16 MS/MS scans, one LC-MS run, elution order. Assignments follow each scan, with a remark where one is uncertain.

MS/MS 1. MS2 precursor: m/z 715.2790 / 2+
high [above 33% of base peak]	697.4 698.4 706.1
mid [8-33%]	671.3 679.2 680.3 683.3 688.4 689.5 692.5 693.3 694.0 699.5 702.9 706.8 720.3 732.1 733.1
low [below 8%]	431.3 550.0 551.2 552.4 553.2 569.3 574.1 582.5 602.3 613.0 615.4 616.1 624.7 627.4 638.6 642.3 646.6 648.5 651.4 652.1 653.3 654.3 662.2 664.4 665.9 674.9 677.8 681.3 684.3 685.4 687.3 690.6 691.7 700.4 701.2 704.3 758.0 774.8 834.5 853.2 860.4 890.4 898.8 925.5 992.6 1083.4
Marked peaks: no ion series assigned
ID: unassigned

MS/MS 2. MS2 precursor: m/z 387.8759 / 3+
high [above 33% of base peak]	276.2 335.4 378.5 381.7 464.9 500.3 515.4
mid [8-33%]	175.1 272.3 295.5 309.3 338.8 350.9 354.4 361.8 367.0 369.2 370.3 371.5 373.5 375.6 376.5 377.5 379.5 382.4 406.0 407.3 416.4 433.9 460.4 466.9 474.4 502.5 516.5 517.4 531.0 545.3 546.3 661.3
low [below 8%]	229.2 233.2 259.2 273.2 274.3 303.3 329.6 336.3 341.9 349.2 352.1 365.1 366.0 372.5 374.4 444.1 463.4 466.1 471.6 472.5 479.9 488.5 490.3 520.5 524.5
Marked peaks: no ion series assigned
ID: no peptide assigned

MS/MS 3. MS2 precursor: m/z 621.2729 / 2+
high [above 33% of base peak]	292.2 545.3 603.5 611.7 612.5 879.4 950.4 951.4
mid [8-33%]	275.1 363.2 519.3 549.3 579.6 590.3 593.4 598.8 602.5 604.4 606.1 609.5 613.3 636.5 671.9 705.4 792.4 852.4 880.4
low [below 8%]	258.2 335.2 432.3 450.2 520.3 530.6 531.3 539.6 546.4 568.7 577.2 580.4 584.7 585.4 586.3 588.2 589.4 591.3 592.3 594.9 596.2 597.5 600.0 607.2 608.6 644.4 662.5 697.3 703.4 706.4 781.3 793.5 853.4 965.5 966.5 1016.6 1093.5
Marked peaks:
y8	950.4
parent-H2O^2+	612.5
y8 M+1	951.4
b2	292.2
y7	879.4
y4	545.3
y6	792.4
y5	705.4
b3	363.2
b5-H2O	519.3
y7 M+1	880.4
b2-NH3	275.1
y6 M+1	793.5
y4 M+1	546.4
b6	697.3
y5 M+1	706.4
b4	450.2
b4-H2O	432.3
ID: YQASSC[Carbamidomethyl]PIC[Carbamidomethyl]R [99%]

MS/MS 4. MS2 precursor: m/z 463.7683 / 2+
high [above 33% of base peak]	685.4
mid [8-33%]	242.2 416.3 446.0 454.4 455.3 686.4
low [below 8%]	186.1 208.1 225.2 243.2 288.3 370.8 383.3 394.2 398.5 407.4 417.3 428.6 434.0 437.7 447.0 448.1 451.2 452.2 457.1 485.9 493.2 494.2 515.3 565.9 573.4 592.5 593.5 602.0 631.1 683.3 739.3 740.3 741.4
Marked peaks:
y6	685.4
b2	242.2
parent-H2O^2+	454.4
y6 M+1	686.4
b2-NH3	225.2
y4-H2O	457.1
ID: IQPINVDK [50%]

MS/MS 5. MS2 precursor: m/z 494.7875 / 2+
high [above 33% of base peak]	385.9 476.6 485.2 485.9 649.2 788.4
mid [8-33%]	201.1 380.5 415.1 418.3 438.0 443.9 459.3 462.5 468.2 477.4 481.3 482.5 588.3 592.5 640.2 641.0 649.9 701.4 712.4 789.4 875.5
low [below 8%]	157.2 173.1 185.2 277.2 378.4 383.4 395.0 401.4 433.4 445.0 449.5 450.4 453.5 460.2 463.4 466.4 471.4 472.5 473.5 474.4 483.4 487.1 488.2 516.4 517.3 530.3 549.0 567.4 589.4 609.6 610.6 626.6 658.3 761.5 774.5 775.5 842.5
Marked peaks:
parent-H2O^2+	485.9
y7-H2O^2+	385.9
y7	788.4
y5	588.3
y8	875.5
y7 M+1	789.4
b2	201.1
y4	459.3
y6	701.4
b8	842.5
y5 M+1	589.4
b5	530.3
a2	173.1
ID: ISSLEALQK [80%]

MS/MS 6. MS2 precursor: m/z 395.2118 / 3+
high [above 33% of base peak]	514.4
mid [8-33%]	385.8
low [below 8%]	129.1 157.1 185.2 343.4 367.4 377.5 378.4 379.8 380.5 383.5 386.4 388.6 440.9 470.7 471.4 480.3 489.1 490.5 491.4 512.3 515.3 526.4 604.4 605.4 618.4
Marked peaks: no ion series assigned
ID: unknown

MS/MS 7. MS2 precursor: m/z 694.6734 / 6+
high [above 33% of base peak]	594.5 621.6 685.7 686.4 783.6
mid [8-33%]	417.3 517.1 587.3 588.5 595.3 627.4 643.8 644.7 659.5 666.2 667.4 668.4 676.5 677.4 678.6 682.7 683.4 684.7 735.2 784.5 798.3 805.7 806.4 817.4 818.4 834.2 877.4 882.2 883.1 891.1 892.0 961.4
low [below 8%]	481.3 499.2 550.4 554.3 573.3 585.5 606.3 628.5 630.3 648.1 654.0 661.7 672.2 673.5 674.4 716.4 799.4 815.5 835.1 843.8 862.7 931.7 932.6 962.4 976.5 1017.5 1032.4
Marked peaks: no ion series assigned
ID: unidentified

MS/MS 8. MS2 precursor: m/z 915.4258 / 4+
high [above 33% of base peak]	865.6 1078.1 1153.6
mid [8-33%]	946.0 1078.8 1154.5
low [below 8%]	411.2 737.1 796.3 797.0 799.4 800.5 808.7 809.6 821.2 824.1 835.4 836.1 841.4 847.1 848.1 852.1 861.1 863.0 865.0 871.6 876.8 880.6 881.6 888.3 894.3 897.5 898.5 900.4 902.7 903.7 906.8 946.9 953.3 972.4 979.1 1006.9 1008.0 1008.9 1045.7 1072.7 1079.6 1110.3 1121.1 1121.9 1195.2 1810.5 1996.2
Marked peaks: no ion series assigned
ID: no reliable match

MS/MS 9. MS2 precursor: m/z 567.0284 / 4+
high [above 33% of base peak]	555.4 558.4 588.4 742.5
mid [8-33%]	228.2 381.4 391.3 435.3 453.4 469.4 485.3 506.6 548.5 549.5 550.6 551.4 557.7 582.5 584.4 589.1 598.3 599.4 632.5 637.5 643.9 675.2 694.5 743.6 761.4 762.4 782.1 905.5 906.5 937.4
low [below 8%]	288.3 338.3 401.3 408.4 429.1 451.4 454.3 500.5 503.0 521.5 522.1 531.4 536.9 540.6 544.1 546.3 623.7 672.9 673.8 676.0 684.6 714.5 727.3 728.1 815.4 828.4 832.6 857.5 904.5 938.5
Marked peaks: no ion series assigned
ID: unassigned

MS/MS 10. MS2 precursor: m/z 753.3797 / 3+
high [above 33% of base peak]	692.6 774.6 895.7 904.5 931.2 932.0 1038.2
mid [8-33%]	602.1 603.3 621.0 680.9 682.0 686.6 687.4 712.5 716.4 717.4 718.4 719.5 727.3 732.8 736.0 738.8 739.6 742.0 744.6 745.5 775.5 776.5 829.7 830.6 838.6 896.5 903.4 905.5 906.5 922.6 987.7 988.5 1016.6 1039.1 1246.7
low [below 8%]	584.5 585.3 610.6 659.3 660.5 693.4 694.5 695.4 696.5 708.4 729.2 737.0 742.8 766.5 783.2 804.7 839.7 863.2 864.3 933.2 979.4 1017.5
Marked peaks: no ion series assigned
ID: none found

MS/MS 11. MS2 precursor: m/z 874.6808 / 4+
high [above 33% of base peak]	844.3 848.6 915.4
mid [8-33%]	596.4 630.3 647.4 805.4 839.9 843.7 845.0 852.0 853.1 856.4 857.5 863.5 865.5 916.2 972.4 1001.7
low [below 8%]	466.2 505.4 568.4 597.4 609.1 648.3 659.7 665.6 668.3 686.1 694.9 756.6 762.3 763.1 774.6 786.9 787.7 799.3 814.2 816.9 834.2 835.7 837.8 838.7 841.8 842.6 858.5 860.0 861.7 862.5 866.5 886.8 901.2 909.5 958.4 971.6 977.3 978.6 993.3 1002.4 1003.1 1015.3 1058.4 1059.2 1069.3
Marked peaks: no ion series assigned
ID: none found

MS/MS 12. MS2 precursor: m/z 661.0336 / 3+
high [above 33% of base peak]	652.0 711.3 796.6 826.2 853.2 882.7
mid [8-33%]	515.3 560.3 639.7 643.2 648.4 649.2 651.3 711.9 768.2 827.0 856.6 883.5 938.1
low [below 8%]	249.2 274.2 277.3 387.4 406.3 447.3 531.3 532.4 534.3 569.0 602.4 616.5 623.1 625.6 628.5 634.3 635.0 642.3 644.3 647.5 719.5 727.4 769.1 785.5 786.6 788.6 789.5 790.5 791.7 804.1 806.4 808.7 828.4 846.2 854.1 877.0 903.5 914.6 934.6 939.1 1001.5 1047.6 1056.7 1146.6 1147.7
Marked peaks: no ion series assigned
ID: no peptide assigned

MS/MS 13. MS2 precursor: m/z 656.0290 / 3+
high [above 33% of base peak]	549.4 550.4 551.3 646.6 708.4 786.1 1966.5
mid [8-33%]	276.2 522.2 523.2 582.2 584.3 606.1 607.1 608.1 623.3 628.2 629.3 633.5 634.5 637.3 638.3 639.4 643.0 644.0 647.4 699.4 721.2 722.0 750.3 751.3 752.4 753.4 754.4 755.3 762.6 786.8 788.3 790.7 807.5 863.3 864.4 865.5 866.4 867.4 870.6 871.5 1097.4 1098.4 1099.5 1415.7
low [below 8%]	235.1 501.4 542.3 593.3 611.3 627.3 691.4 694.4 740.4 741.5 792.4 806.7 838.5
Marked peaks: no ion series assigned
ID: no peptide assigned

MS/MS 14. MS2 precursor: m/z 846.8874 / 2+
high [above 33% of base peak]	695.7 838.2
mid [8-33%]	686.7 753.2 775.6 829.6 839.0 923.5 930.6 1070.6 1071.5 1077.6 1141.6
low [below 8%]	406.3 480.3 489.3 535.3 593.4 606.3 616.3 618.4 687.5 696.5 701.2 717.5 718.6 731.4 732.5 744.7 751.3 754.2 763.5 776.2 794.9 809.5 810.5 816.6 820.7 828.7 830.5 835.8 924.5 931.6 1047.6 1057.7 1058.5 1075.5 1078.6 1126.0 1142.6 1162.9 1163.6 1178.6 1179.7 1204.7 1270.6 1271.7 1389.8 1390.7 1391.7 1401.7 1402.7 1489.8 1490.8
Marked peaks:
parent-H2O^2+	838.2
b6-NH3	753.2
y8	923.5
y9	1070.6
y10	1141.6
y9 M+1	1071.5
y7	809.5
b5-NH3	606.3
y8 M+1	924.5
y10 M+1	1142.6
y11	1270.6
y12	1401.7
b3-NH3	406.3
b6-NH3 M+1	754.2
y5	593.4
b4-NH3	535.3
y7 M+1	810.5
y11 M+1	1271.7
y4	480.3
y12 M+1	1402.7
ID: QYMEAFNSELDAFK [90%]

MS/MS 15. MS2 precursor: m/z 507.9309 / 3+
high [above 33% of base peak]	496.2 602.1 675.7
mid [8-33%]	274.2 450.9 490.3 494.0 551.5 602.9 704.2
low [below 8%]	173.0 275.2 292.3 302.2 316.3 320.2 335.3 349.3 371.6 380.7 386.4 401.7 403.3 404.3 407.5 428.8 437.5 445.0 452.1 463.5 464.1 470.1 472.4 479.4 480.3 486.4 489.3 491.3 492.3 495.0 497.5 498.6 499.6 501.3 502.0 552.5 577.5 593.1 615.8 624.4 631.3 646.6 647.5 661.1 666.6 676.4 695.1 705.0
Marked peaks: no ion series assigned
ID: unidentified

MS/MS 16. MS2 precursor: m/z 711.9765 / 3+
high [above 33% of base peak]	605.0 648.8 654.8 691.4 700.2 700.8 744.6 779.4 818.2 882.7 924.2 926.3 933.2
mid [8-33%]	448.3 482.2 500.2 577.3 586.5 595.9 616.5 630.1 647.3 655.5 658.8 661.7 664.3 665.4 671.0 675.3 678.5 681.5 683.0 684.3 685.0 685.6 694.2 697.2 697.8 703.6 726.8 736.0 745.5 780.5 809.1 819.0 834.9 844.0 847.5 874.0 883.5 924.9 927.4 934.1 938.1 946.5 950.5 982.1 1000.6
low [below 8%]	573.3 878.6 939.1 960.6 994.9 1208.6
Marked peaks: no ion series assigned
ID: no reliable match

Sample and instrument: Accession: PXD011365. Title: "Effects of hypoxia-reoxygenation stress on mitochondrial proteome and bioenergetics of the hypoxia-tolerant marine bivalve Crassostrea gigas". The sample derives from Magallana gigas. Cleavage enzyme: trypsin. Fragmentation: CID. Fragment m/z values are accurate only to about 0.5.